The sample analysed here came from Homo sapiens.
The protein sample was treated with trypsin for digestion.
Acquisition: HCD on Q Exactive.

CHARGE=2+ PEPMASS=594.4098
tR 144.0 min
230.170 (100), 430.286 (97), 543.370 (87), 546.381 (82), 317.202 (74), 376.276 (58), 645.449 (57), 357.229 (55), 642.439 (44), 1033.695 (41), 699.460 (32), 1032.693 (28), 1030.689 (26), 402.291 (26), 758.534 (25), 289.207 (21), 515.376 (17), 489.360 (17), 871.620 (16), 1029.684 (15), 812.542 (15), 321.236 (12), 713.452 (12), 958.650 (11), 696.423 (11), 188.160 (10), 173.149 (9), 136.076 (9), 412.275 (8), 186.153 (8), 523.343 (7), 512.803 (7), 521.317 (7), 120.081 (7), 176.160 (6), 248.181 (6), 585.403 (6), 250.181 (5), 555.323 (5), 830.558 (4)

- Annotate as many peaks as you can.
  230.170: cleaved tag, 289.207: a1+, 317.202: b1+, 376.276: y1+, 402.291: a2+, 412.275: b2-H2O+, 430.286: b2+, 489.360: y2+, 515.376: a3+, 543.370: b3+, 546.381: y3+, 585.403: parent-H2O++, 642.439: b4+, 645.449: y4+, 699.460: b5+, 758.534: y5+, 812.542: b6+, 871.620: y6+

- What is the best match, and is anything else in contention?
  [TMT6plex]-SLIVGLK[TMT6plex], 0.99